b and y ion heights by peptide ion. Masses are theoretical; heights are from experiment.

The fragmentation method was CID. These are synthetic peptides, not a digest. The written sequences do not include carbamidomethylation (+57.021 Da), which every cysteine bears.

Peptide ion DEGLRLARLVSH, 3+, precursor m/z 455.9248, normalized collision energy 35
122.058 1 y(2)²⁺
156.077 24 y(1)
171.592 1 y(3)²⁺
228.134 1 y(4)²⁺
243.109 8 y(2)
245.077 6 b(2)
286.145 1 b(5)²⁺
306.185 2 y(5)²⁺
341.703 3 y(6)²⁺
342.177 8 y(3)
342.687 8 b(6)²⁺
378.206 1 b(7)²⁺
455.261 1 y(4)
456.257 4 b(8)²⁺
512.799 12 b(9)²⁺
532.838 2 y(9)²⁺
561.349 63 y(10)²⁺
562.333 45 b(10)²⁺
571.283 4 b(5)
605.849 100 b(11)²⁺
611.362 1 y(5)
625.870 4 y(11)²⁺
682.399 9 y(6)
684.367 2 b(6)
755.405 2 b(7)
795.484 1 y(7)
911.506 1 b(8)
951.585 1 y(8)
1024.590 1 b(9)
1064.669 1 y(9)
1123.658 1 b(10)

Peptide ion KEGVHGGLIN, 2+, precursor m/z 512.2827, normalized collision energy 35
246.145 4 y(2)
258.145 3 b(2)
315.166 1 b(3)
333.172 1 b(7)²⁺
359.229 1 y(3)
389.714 16 b(8)²⁺
414.235 5 b(4)
416.250 1 y(4)
446.256 100 b(9)²⁺
448.235 1 y(9)²⁺
473.272 5 y(5)
551.294 15 b(5)
608.315 2 b(6)
610.331 10 y(6)
665.337 2 b(7)
709.399 1 y(7)
766.421 4 y(8)
778.421 15 b(8)
891.505 21 b(9)
895.463 7 y(9)

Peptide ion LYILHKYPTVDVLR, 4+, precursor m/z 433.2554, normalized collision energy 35
144.605 1 y(2)²⁺
175.119 9 y(1)
194.139 3 y(3)²⁺
251.653 12 y(4)²⁺
277.155 17 b(2)
288.203 54 y(2)
301.187 9 y(5)²⁺
311.185 2 b(7)³⁺
320.694 7 b(5)²⁺
343.536 4 b(8)³⁺
351.711 2 y(6)²⁺
364.213 2 y(9)³⁺
377.218 14 b(9)³⁺
384.742 11 b(6)²⁺
387.271 43 y(3)
390.239 8 b(3)
400.237 8 y(7)²⁺
410.241 44 b(10)³⁺
447.594 3 y(11)³⁺
448.583 36 b(11)³⁺
481.606 4 b(12)³⁺
481.769 4 y(8)²⁺
485.289 76 y(12)³⁺
502.298 100 y(4)
503.323 30 b(4)
514.800 4 b(8)²⁺
519.301 31 b(13)³⁺
539.643 77 y(13)³⁺
545.816 5 y(9)²⁺
565.324 33 b(9)²⁺
601.367 20 y(5)
614.346 2 y(10)²⁺
614.858 27 b(10)²⁺
640.382 2 b(5)
670.888 3 y(11)²⁺
672.372 38 b(11)²⁺
702.414 2 y(6)
721.906 5 b(12)²⁺
727.430 1 y(12)²⁺
768.477 2 b(6)
778.448 1 b(13)²⁺
799.467 1 y(7)
931.540 1 b(7)

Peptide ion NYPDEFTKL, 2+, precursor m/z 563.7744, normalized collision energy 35
260.197 2 y(2)
278.114 24 b(2)
319.181 1 y(5)²⁺
361.245 1 y(3)
375.166 2 b(3)
425.221 9 y(7)²⁺
490.193 1 b(4)
498.227 11 b(8)²⁺
506.753 4 y(8)²⁺
508.313 1 y(4)
619.236 1 b(5)
637.356 1 y(5)
752.383 1 y(6)
766.304 1 b(6)
849.435 100 y(7)
867.352 3 b(7)
995.447 2 b(8)
1012.499 1 y(8)

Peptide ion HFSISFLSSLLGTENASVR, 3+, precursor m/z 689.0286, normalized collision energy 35
243.129 2 b(4)²⁺
274.187 10 y(2)
285.135 3 b(2)
338.175 1 y(6)²⁺
360.179 1 b(6)²⁺
361.219 17 y(3)
372.167 2 b(3)
416.721 6 b(7)²⁺
417.209 5 y(8)²⁺
432.257 10 y(4)
460.237 5 b(8)²⁺
473.751 7 y(9)²⁺
530.293 5 y(10)²⁺
546.299 21 y(5)
560.295 43 b(10)²⁺
572.283 5 b(5)
573.809 6 y(11)²⁺
616.837 100 b(11)²⁺
617.325 100 y(12)²⁺
645.348 32 b(12)²⁺
675.342 17 y(6)
695.872 3 b(13)²⁺
719.351 5 b(6)
747.402 3 y(14)²⁺
760.393 6 b(14)²⁺
776.390 22 y(7)
790.918 2 y(15)²⁺
817.415 12 b(15)²⁺
832.435 7 b(7)
833.411 86 y(8)
852.933 35 b(16)²⁺
890.976 2 y(17)²⁺
896.449 14 b(17)²⁺
919.467 8 b(8)
945.983 8 b(18)²⁺
946.495 31 y(9)
964.510 1 y(18)²⁺
1006.499 6 b(9)
1059.579 1 y(10)
1119.583 15 b(10)
1146.611 1 y(11)
1232.667 5 b(11)
1233.643 3 y(12)
1289.689 1 b(12)
1390.737 1 b(13)

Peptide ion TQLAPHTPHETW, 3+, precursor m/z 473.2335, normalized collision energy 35
205.097 4 y(1)
230.114 20 b(2)
306.145 3 y(2)
324.677 1 b(6)²⁺
335.153 1 y(5)²⁺
343.198 4 b(3)
375.201 1 b(7)²⁺
385.677 1 y(6)²⁺
414.235 1 b(4)
423.727 1 b(8)²⁺
435.187 2 y(3)
454.206 4 y(7)²⁺
502.733 11 y(8)²⁺
511.287 1 b(5)
538.251 11 y(9)²⁺
556.778 2 b(10)²⁺
572.246 2 y(4)
594.793 100 y(10)²⁺
607.302 10 b(11)²⁺
648.346 1 b(6)
658.823 3 y(11)²⁺
669.299 3 y(5)
749.394 1 b(7)
770.347 3 y(6)
846.447 1 b(8)
907.406 1 y(7)
1004.458 1 y(8)
1075.496 1 y(9)

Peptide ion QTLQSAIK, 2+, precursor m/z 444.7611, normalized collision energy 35
147.113 29 y(1)
230.114 9 b(2)
260.197 16 y(2)
273.666 1 y(5)²⁺
330.208 17 y(6)²⁺
331.234 12 y(3)
343.198 9 b(3)
380.732 6 y(7)²⁺
418.266 100 y(4)
471.256 1 b(4)
546.325 31 y(5)
558.288 1 b(5)
629.325 1 b(6)
659.409 17 y(6)
742.409 3 b(7)
760.456 5 y(7)

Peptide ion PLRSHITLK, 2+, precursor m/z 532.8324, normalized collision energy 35
211.144 2 b(2)
260.197 29 y(2)
296.172 3 b(5)²⁺
306.197 1 y(5)²⁺
352.714 20 b(6)²⁺
361.245 54 y(3)
367.245 16 b(3)
403.238 85 b(7)²⁺
427.764 4 y(7)²⁺
454.277 4 b(4)
459.780 100 b(8)²⁺
474.329 17 y(4)
484.306 7 y(8)²⁺
591.336 37 b(5)
611.388 5 y(5)
698.420 12 y(6)
704.420 86 b(6)
805.468 39 b(7)
854.521 6 y(7)
918.552 89 b(8)
967.605 1 y(8)

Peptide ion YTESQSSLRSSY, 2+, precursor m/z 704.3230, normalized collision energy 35
265.118 16 b(2)
269.113 12 y(2)
356.145 18 y(3)
394.161 10 b(3)
400.201 1 y(7)²⁺
464.230 4 y(8)²⁺
481.193 13 b(4)
507.746 1 y(9)²⁺
512.246 97 y(4)
526.754 16 b(9)²⁺
570.270 19 b(10)²⁺
572.267 22 y(10)²⁺
609.251 26 b(5)
613.786 67 b(11)²⁺
622.791 15 y(11)²⁺
625.330 29 y(5)
696.284 32 b(6)
712.362 43 y(6)
783.316 5 b(7)
799.394 100 y(7)
896.400 15 b(8)
927.453 29 y(8)
1014.485 60 y(9)
1052.501 82 b(9)
1139.533 31 b(10)
1143.528 48 y(10)
1226.565 11 b(11)
1244.575 4 y(11)

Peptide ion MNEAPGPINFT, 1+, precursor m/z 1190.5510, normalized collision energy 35
375.133 1 b(3)
381.177 1 y(3)
446.170 1 b(4)
494.261 1 y(4)
543.223 1 b(5)
591.314 5 y(5)
600.245 1 b(6)
648.335 1 y(6)
697.297 1 b(7)
745.388 100 y(7)
810.381 6 b(8)
816.425 13 y(8)
924.424 4 b(9)
945.468 2 y(9)
1059.510 1 y(10)
1071.493 17 b(10)

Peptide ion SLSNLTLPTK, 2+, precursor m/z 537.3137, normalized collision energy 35
201.123 23 b(2)
248.160 2 y(2)
280.176 1 y(5)²⁺
288.155 6 b(3)
336.718 1 y(6)²⁺
345.213 74 y(3)
393.740 1 y(7)²⁺
402.198 3 b(4)
437.256 15 y(8)²⁺
458.297 43 y(4)
493.798 2 y(9)²⁺
515.282 28 b(5)
559.345 66 y(5)
616.330 16 b(6)
672.429 11 y(6)
729.414 23 b(7)
786.472 14 y(7)
826.467 1 b(8)
873.504 100 y(8)
927.515 3 b(9)
986.588 1 y(9)

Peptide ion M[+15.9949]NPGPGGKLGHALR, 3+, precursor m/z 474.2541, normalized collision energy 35
175.119 1 y(1)
180.124 1 y(3)²⁺
248.653 1 y(4)²⁺
262.086 15 b(2)
277.164 2 y(5)²⁺
288.203 1 y(2)
333.706 3 y(6)²⁺
359.138 3 b(3)
359.240 3 y(3)
378.179 1 b(8)²⁺
397.753 1 y(7)²⁺
416.160 2 b(4)
426.264 2 y(8)²⁺
434.721 1 b(9)²⁺
454.775 2 y(9)²⁺
463.232 10 b(10)²⁺
496.299 1 y(4)
503.301 10 y(10)²⁺
513.213 1 b(5)
531.761 10 b(11)²⁺
531.812 10 y(11)²⁺
553.320 4 y(5)
567.280 1 b(12)²⁺
580.338 100 y(12)²⁺
623.822 1 b(13)²⁺
627.255 1 b(7)
637.360 6 y(13)²⁺
666.405 2 y(6)
755.350 1 b(8)
794.500 1 y(7)
851.521 1 y(8)
868.435 1 b(9)
908.542 1 y(9)
925.456 1 b(10)
1005.595 1 y(10)

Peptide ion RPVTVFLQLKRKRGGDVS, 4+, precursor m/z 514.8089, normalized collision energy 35
177.118 1 b(3)²⁺
205.118 1 y(2)
240.133 1 y(7)³⁺
254.161 1 b(2)
277.176 1 b(5)²⁺
292.167 1 y(8)³⁺
320.145 1 y(3)
350.711 2 b(6)²⁺
353.230 3 b(3)
372.560 1 y(10)³⁺
377.167 1 y(4)
394.917 1 b(10)³⁺
407.253 2 b(7)²⁺
434.188 3 y(5)
437.746 10 y(8)²⁺
446.950 1 b(11)³⁺
454.277 10 b(4)
471.282 5 b(8)²⁺
501.794 14 y(9)²⁺
501.963 14 y(13)³⁺
534.986 3 y(14)³⁺
553.346 15 b(5)
558.336 7 y(10)²⁺
568.669 1 y(15)³⁺
579.697 1 b(15)³⁺
590.289 1 y(6)
601.691 2 y(16)³⁺
618.039 20 b(16)³⁺
622.365 23 y(11)²⁺
634.042 2 y(17)³⁺
651.062 100 b(17)³⁺
669.922 2 b(11)²⁺
678.907 27 y(12)²⁺
700.414 11 b(6)
752.441 33 y(13)²⁺
801.976 4 y(14)²⁺
813.498 1 b(7)
840.531 1 b(14)²⁺
852.499 1 y(15)²⁺
874.485 2 y(8)
902.034 1 y(16)²⁺
926.555 1 b(16)²⁺
941.557 1 b(8)
1002.580 1 y(9)
1054.641 1 b(9)